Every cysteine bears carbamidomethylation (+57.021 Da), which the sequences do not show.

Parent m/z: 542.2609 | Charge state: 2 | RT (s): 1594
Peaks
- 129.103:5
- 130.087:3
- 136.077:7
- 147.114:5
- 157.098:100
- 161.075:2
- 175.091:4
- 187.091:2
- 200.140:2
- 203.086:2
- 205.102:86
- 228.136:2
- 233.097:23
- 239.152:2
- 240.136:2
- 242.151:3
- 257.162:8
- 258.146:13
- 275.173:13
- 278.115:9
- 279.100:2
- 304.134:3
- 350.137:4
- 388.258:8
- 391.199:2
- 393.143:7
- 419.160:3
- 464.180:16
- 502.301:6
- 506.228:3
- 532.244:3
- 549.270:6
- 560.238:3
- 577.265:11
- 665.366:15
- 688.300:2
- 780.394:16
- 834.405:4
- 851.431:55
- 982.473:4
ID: TMADYNIQK
Confidence in the match: 99%
Elemental formula: C46H74N12O16S | Precursor error: +0.6 ppm | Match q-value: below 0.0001
Fragment assignments: a2 at 205.10; y7 at 851.43; b2 at 233.10; y6 at 780.39; int ADYN at 464.18; y5 at 665.37; y2 at 275.17; y2-NH3 at 258.15; int YN at 278.12; y3 at 388.26; y2-H2O at 257.16; int DYN at 393.14; imm Y at 136.08; y4 at 502.30; y1 at 147.11; y1-H2O at 129.10; int MA-CO at 175.09; int ADY at 350.14; y8 at 982.47; y7-NH3 at 834.41; b4 at 419.16; int DYNI at 506.23; y1-NH3 at 130.09; int IQ at 242.15; b3 at 304.13; int NI-CO at 200.14; int YNI at 391.20; int DY at 279.10; int NI at 228.14; int MA at 203.09

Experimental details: The enzyme used for digestion was trypsin. Mass spectrometer Orbitrap Exploris 480, fragmentation HCD.